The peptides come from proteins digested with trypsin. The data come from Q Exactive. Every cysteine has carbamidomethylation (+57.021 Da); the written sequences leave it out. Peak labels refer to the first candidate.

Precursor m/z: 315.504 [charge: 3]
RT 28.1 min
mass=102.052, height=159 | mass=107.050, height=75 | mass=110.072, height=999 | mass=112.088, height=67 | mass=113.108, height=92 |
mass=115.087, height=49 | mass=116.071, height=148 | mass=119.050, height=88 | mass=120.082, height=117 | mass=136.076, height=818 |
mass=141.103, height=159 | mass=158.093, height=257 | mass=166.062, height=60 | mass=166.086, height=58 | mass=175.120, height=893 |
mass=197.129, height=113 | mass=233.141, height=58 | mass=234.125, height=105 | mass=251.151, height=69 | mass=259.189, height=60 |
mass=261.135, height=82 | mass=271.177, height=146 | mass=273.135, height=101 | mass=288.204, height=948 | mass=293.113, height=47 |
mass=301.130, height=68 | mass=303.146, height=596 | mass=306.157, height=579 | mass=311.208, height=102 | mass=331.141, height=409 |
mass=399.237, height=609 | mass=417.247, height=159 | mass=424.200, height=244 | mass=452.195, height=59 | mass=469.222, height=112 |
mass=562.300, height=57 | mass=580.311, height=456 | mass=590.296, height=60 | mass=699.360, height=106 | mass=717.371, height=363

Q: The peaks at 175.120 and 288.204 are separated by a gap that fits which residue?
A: gap=113.084; residue=leucine or isoleucine (L/I); residue mass=113.084

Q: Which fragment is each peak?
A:
175.120: y1+
288.204: y2+
417.247: y3+
580.311: y4+
717.371: y5+
158.093: y1-NH3+
271.177: y2-NH3+
399.237: y3-H2O+
562.300: y4-H2O+
699.360: y5-H2O+
251.151: internal LH
273.135: internal HY-CO
293.113: internal YE
301.130: internal HY
110.072: imm H
112.088: imm R-NH3
136.076: imm Y

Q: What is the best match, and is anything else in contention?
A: NLHYELR
Reliability: very strong, 99%
Also possible: none close